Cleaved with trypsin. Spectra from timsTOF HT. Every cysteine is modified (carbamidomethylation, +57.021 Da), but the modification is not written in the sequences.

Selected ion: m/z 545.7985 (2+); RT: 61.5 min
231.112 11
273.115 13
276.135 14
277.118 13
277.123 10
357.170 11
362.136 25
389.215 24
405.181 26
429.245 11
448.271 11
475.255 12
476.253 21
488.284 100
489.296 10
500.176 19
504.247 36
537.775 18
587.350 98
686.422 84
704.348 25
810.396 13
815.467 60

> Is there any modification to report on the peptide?
No modification to report.

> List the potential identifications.
AGFEVVVVDR
Estimated probability: 99%

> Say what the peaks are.
488.284 y4
587.350 y5
686.422 y6
815.467 y7
504.247 b5
405.181 b4
389.215 y3
476.253 a5
276.135 b3
277.118 int FE
475.255 int FEVV

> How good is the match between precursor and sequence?
Calculated m/z 545.7982 implies an error of +0.5 ppm.